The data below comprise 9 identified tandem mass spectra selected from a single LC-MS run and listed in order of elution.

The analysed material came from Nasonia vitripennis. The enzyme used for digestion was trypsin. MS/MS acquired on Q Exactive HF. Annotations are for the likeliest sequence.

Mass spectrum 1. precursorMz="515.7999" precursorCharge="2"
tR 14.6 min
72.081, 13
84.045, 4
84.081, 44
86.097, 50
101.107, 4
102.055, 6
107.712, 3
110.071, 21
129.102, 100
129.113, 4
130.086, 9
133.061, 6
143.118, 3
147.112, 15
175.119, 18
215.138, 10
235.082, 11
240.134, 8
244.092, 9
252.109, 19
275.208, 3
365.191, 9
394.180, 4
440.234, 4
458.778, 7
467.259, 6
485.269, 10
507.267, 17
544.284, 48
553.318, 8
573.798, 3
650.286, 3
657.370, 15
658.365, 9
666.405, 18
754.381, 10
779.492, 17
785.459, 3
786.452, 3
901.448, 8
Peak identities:
- 84.045: Imm-Q-NH3
- 86.097: Imm-L/I
- 110.071: Imm-H
- 129.113: Imm-R
- 175.119: y1
- 235.082: b2-NH3
- 252.109: b2
- 365.191: b3
- 440.234: y3
- 458.778: y7++
- 553.318: y4
- 666.405: y5
- 779.492: y6
Peptide call: NHLLLHQR (prob. 0.99)
Probably co-isolated: DQKLPSANR (2+, m/z 514.78): b2 244.092, b4 485.269, y5 544.284, y6 657.370, y7 785.459

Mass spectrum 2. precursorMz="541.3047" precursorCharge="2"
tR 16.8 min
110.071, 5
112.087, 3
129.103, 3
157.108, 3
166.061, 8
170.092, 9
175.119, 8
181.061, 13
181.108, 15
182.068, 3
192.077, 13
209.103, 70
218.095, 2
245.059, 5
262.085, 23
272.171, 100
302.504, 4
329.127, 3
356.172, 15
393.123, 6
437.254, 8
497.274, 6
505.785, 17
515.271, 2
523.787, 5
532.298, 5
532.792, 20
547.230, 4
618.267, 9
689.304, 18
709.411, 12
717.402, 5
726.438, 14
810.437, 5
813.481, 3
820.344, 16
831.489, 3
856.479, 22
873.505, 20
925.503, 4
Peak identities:
- 110.071: Imm-H
- 112.087: Imm-R-NH3
- 157.108: y1-H2O
- 175.119: y1
- 181.108: a2
- 209.103: b2
- 272.171: y2
- 356.172: b3
- 437.254: y7++
- 497.274: y8-NH3++
- 505.785: y8++
- 532.298: precursor-H2O++
- 532.792: precursor-NH3++
- 709.411: y6-NH3
- 726.438: y6
- 810.437: b7
- 856.479: y7-NH3
- 873.505: y7
Peptide call: AHFGQIRPR (prob. 0.99)
Probably co-isolated: NM(ox)MAAC(cam)DPR (2+, m/z 541.21): b2 262.085, b3 393.123, y4 547.230, y5 618.267, y6 689.304, y7 820.344

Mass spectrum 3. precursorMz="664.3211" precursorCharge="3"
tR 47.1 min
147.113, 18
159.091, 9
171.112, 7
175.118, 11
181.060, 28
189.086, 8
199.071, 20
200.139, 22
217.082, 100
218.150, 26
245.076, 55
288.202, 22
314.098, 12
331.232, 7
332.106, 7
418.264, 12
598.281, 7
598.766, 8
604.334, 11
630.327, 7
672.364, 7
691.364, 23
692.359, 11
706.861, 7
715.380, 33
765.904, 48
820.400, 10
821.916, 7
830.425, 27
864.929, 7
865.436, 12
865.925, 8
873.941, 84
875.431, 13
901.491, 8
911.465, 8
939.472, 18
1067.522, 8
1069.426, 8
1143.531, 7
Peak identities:
- 147.113: y1
- 159.091: Imm-W
- 171.112: internal GL
- 200.139: y2-H2O
- 217.082: a2
- 218.150: y2
- 245.076: b2
- 314.098: b3-H2O
- 331.232: y3
- 332.106: b3
- 418.264: y4
- 630.327: y10++
- 706.861: y12-NH3++
- 715.380: y12++
- 765.904: y13++
- 821.916: y14-NH3++
- 830.425: y14++
- 864.929: y15-H2O++
- 865.436: y15-H2O++ 13C
- 873.941: y15++
Peptide call: DESETGLRDQQQWSIAK (prob. 0.99)

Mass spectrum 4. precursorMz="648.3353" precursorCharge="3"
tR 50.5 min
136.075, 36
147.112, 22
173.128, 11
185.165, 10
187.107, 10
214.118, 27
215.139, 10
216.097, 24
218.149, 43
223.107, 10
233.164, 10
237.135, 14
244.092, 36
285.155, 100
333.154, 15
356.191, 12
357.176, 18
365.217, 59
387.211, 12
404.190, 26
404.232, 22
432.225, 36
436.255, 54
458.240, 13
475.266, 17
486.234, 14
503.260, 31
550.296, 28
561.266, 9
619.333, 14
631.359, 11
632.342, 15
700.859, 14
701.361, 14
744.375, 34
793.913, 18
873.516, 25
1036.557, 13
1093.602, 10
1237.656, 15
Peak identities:
- 136.075: Imm-Y
- 147.112: y1
- 216.097: a2
- 244.092: b2
- 357.176: b3
- 619.333: y13++
- 700.859: y14++
- 701.361: y14++ 13C
- 744.375: y15++
- 793.913: y16++
- 873.516: y9
- 1093.602: y11
- 1237.656: y13
Peptide call: NEIVSYGSGYGGNSLLGKK (prob. 0.90)

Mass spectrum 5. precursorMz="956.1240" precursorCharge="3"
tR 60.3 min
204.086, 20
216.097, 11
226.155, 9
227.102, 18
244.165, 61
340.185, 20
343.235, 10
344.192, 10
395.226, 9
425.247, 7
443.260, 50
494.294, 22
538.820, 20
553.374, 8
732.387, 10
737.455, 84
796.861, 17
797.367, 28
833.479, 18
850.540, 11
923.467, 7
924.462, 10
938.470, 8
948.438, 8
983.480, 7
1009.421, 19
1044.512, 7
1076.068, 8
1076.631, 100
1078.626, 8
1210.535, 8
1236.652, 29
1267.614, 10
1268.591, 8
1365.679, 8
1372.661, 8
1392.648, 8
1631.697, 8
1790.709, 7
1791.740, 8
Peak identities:
- 216.097: b2
- 226.155: y2-H2O
- 227.102: internal PE
- 244.165: y2
- 340.185: internal PEL
- 343.235: y3
- 344.192: b3
- 395.226: internal LPSP
- 425.247: b4-H2O
- 443.260: b4
- 494.294: internal PSPIV
- 538.820: y10++
- 553.374: y5
- 737.455: y7
- 850.540: y8
- 1076.631: y10
- 1236.652: y11
- 1790.709: b15
Peptide call: SQKVPTNIDC(cam)DNEEC(cam)PELPSPIVPK (prob. 0.90)

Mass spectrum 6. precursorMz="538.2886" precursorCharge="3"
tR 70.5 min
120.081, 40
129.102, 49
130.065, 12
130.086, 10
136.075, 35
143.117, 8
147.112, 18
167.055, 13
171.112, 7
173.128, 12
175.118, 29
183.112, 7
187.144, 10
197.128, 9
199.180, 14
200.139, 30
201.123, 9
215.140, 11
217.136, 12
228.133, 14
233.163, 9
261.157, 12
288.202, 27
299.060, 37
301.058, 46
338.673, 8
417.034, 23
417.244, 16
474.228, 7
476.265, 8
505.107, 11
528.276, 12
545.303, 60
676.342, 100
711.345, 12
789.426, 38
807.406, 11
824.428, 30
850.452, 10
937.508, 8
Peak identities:
- 120.081: Imm-F
- 136.075: Imm-Y
- 143.117: internal GL-CO
- 171.112: internal GL
- 175.118: y1
- 288.202: y2
- 338.673: y5++
- 417.244: y3
- 528.276: y4-NH3
- 545.303: y4
- 676.342: y5
- 711.345: b6
- 789.426: y6
- 807.406: b7-NH3
- 824.428: b7
- 937.508: b8
Peptide call: YKFNTGLIMQELR (prob. 0.98)

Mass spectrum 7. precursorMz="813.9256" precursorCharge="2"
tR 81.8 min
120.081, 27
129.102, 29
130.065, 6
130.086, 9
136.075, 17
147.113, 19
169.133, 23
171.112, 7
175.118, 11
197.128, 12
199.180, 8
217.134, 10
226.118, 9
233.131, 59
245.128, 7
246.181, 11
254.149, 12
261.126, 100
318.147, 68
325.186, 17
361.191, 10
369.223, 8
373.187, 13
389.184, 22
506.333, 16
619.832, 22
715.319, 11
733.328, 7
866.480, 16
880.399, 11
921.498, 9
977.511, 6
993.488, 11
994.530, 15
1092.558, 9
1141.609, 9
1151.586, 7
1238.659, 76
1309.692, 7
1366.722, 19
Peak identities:
- 120.081: Imm-F
- 129.102: y1-H2O
- 130.086: y1-NH3
- 147.113: y1
- 171.112: internal LG
- 197.128: b2-CH4SO
- 217.134: internal PF-CO
- 226.118: internal GAP
- 233.131: a2
- 245.128: internal PF
- 246.181: y2
- 254.149: b3-CH4SO
- 261.126: b2
- 318.147: b3
- 325.186: b4-CH4SO
- 361.191: a4
- 373.187: internal PFQ
- 389.184: b4
- 506.333: y4
- 619.832: y10++
- 733.328: internal PFQC(cam)SI
- 866.480: y7
- 977.511: y8-NH3
- 994.530: y8
- 1141.609: y9
- 1238.659: y10
- 1309.692: y11
- 1366.722: y12
Peptide call: M(ox)LGAPFQC(cam)SIFLVK (prob. 0.99)

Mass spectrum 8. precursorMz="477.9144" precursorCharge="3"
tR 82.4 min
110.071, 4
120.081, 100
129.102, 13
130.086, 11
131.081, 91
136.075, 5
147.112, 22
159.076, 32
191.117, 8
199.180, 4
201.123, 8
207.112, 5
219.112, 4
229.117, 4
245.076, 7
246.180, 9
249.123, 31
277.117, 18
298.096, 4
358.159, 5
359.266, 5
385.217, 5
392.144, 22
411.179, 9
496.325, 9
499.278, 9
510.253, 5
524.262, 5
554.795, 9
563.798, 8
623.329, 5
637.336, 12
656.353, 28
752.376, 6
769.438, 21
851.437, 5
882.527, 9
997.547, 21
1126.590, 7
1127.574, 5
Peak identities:
- 110.071: Imm-H
- 120.081: Imm-F
- 129.102: y1-H2O
- 130.086: y1-NH3
- 131.081: a2
- 147.112: y1
- 159.076: b2
- 191.117: internal AF-CO
- 201.123: internal DL-CO
- 219.112: internal AF
- 229.117: internal DL
- 245.076: internal ED
- 246.180: y2
- 249.123: internal FE-CO
- 277.117: internal FE
- 298.096: internal C(cam)H
- 358.159: internal EDL
- 359.266: y3
- 392.144: internal FED
- 411.179: internal LC(cam)H
- 496.325: y4
- 499.278: y8++
- 524.262: internal LLC(cam)H
- 554.795: y9-H2O++
- 563.798: y9++
- 637.336: y10++
- 656.353: y5
- 769.438: y6
- 882.527: y7
- 997.547: y8
- 1126.590: y9
Peptide call: SAFEDLLC(cam)HLVK (prob. 0.99)

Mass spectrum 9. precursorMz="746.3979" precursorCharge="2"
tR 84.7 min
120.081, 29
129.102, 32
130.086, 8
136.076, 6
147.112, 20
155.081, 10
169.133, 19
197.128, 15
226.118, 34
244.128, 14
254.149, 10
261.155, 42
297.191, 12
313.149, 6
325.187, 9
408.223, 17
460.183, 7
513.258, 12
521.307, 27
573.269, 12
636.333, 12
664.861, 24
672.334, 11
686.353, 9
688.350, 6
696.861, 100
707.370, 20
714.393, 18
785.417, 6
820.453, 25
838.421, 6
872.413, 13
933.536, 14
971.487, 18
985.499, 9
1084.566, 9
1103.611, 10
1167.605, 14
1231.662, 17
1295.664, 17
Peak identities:
- 120.081: Imm-F
- 129.102: y1-H2O
- 130.086: y1-NH3
- 147.112: y1
- 155.081: internal PG
- 169.133: a2
- 197.128: b2
- 226.118: internal PGA
- 244.128: y2-NH3
- 254.149: b3
- 261.155: y2
- 297.191: a4
- 313.149: internal PGAS
- 325.187: b4
- 408.223: y3
- 460.183: internal PGASM(ox)
- 521.307: y4
- 573.269: internal PGASM(ox)I
- 636.333: y5
- 664.861: y13-CH4SO++
- 672.334: b7
- 688.350: y13-NH3++
- 696.861: y13++
- 707.370: y6
- 714.393: precursor-CH4SO++
- 785.417: b8
- 820.453: y7
- 933.536: y8
- 971.487: b10
- 1084.566: b11
- 1103.611: y10-CH4SO
- 1167.605: y10
- 1231.662: y12-CH4SO
- 1295.664: y12
Peptide call: VPGASM(ox)ILADLFNK (prob. 0.99)